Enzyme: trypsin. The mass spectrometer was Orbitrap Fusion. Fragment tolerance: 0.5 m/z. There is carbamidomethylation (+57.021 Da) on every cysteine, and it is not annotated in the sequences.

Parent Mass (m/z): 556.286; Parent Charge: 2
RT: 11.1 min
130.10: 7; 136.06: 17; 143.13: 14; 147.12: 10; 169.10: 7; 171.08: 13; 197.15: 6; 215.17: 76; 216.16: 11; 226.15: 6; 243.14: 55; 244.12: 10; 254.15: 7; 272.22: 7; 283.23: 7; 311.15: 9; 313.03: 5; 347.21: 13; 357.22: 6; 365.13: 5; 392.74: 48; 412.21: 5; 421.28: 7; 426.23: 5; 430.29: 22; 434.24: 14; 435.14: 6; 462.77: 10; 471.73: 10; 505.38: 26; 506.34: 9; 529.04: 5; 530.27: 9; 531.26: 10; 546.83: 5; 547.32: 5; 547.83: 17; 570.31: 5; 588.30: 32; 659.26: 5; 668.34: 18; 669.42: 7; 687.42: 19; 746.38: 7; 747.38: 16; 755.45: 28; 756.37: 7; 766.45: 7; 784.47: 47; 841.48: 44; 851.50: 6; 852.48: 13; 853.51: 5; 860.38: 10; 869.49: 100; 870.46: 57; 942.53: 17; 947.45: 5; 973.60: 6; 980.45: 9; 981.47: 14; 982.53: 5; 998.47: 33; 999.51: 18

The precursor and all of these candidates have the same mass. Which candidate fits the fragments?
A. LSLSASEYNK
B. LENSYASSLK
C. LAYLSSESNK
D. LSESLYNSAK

Choose B, LENSYASSLK. b and y ions matched: 3 for A, 12 for B, 4 for C and 3 for D.

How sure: secure, 99%
Fragment ions:
* 147.12 = y1 +K
* 347.21 = y3 +SL
* 434.24 = y4 +S
* 505.38 = y5 +A
* 668.34 = y6 +Y
* 755.45 = y7 +S
* 869.49 = y8 +N
* 998.47 = y9 +E
* 243.14 = b2 +LE
* 357.22 = b3 +N
* 130.10 = y1-NH3
* 851.50 = y8-H2O
* 980.45 = y9-H2O
* 981.47 = y9-NH3
* 226.15 = b2-NH3
* 426.23 = b4-H2O
* 747.38 = b7-H2O
* 947.45 = b9-H2O
* 215.17 = a2
* 852.48 = b8 or y8-NH3
* 547.32 = prec-H2O++
* 136.06 = Imm-Y
* 435.14 = y4 M+1
* 506.34 = y5 M+1
* 669.42 = y6 M+1
* 756.37 = y7 M+1
* 870.46 = y8 M+1
* 982.53 = y9-NH3 M+1
* 999.51 = y9 M+1